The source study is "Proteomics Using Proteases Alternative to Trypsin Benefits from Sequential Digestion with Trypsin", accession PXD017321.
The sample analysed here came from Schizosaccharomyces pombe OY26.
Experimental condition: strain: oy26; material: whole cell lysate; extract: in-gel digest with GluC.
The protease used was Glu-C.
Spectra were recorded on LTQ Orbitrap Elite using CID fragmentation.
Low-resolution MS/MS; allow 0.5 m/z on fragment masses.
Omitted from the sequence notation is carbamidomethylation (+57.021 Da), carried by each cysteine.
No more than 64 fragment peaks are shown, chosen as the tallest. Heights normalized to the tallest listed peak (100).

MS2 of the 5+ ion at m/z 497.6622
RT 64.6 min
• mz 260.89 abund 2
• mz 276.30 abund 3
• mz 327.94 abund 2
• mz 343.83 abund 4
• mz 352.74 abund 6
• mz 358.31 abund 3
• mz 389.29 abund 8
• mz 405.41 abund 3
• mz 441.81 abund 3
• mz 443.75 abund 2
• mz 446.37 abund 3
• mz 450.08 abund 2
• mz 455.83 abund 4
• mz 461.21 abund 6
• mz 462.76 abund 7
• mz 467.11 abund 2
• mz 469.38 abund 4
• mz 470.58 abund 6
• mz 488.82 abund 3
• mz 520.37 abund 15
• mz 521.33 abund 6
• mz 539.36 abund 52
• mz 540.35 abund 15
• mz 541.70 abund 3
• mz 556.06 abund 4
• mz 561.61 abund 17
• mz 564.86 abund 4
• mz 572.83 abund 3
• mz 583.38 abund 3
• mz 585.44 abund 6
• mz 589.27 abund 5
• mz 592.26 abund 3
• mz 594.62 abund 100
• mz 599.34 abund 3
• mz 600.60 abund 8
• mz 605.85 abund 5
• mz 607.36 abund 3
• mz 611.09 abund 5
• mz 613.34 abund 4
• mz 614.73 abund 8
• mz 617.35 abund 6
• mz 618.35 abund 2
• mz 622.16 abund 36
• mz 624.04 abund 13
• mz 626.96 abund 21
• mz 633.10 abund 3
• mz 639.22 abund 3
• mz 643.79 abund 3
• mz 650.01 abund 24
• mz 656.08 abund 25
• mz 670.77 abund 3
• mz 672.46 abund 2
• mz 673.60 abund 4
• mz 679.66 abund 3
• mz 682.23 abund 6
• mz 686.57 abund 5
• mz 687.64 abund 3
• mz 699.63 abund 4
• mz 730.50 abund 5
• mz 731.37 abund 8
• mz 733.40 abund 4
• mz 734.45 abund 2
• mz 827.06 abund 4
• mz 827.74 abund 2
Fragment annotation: y2 +KE 276.30, y3 +I 389.29, y4 +M 520.37, y5 +S 607.36, b5 539.36, b11^2+ 561.61, b17^3+ 594.62, b18^3+ +P 626.96, b19^3+ +S 656.08, y11-H2O^2+ 624.04, b5 isotope 540.35
Best candidate: RVPADIRAQGGVARMSDPSMIKE - almost certain, 99%
Modified residues: none | Formula: C103H178N34O33S2 | Error: +0.4 ppm | Explained intensity: 50% | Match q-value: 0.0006 | Protein match: Probable pyridoxal 5'-phosphate synthase subunit PDX1 (snz1, O14027) | Position in protein: 49-71 | Species: Schizosaccharomyces pombe | Neutral mass: 2483.275 Da | Residues whose order the peaks leave open: R1-D5, I6-G11, V12-D17, K22-E23